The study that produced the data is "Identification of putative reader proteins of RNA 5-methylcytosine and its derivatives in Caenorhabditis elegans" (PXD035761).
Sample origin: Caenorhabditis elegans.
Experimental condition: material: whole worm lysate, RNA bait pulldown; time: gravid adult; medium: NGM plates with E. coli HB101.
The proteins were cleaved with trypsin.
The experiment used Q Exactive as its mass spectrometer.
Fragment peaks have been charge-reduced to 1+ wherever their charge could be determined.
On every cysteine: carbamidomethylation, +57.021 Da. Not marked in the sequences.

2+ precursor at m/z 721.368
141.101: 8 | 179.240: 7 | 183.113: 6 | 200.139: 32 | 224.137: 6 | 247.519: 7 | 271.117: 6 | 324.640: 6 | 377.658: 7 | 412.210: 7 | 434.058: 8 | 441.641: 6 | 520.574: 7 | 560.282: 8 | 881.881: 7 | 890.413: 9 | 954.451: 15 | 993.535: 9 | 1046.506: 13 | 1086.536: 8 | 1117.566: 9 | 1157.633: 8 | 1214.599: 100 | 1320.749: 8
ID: NLPAGVESEELQR
Assignment confidence: strong
Runners-up: none in contention
Chemical formula: C60H100N18O23
Monoisotopic mass: 1440.7209 Da
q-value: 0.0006
Taxon: Caenorhabditis elegans
Order taken from the database: N1-L2, G5-V6, E7-R13
Fragment assignments:
y7	890.413
y9	1046.506
y10	1117.566
y11	1214.599
a2	200.139